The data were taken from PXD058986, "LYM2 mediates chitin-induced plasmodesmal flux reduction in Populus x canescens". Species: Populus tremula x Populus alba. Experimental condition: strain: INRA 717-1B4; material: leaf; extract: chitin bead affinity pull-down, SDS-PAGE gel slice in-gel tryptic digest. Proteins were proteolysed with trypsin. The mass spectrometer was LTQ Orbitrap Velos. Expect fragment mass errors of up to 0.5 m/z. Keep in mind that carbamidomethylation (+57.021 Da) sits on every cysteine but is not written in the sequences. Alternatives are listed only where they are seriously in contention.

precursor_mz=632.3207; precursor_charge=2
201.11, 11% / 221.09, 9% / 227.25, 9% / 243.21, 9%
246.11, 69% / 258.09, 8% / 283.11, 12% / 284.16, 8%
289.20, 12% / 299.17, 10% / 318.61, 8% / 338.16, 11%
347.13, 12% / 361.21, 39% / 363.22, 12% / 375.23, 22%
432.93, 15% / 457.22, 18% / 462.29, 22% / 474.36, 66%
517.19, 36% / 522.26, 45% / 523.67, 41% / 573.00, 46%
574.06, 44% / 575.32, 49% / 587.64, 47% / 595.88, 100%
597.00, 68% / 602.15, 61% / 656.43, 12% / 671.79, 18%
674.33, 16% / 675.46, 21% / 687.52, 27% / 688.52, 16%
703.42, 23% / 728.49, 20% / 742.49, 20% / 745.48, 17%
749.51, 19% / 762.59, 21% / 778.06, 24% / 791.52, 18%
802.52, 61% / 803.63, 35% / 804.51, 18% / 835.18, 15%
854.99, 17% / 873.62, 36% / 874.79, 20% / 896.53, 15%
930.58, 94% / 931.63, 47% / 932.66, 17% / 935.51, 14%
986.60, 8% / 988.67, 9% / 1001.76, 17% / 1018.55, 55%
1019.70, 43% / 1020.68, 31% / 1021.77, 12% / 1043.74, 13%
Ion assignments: 246.11 y2 +AR, 361.21 y3 +D, 474.36 y4 +I, 687.52 y6 +NV, 802.52 y7 +D, 873.62 y8 +A, 930.58 y9 +G, 1043.74 y10 +L, 522.26 y10(2+), 221.09 b2 +YG, 462.29 b5 +LGA, 1018.55 b10, 674.33 b7-NH3, 363.22 a4, 688.52 y6 isotope, 803.63 y7 isotope, 874.79 y8 isotope, 931.63 y9 isotope, 1019.70 b10 isotope
Peptide call: YGLGADNVIDAR
Assignment confidence: 0.99
Modifications: none | Formula: C54H86N16O19 | Theoretical neutral mass: 1262.6255 Da | Precursor error: +1.1 ppm | Explained intensity: 41% | Bond coverage: 8 of 11 | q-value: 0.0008 | Precursor neutral mass: 1262.627 Da | Residues the ladder does not order: Y1-G2, N7-V8, A11-R12